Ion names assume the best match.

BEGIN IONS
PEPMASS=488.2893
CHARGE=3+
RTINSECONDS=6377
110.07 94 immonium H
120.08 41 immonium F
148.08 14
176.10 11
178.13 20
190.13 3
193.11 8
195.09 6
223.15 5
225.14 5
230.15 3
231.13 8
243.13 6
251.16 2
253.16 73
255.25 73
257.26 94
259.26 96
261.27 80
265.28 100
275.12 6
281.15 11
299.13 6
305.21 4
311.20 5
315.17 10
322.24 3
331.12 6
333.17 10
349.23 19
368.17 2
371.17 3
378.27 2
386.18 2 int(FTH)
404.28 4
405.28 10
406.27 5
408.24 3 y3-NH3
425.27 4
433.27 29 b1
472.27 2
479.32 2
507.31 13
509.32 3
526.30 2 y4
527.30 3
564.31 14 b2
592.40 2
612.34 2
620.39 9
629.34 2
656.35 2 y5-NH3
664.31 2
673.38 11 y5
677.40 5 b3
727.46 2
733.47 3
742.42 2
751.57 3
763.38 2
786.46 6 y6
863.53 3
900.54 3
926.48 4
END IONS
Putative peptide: (tmtpro)-QMLLFTHIR
Confidence: 99%
Chemical formula: C61[13C]7H112N16[15N]2O15S
Precursor error: +0.7 ppm
Explained intensity: 21%
Bond coverage: 5 of 8
Precursor neutral mass: 1461.846 Da

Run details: Species sampled: Cricetulus griseus. Sample conditions: run type: fraction series; strain: CHO-K1 GS; material: cells; extract: tryptic peptides, high pH reversed-phase fraction; fraction: fraction 4. Proteolysis: trypsin. Spectra were acquired on timsTOF Pro.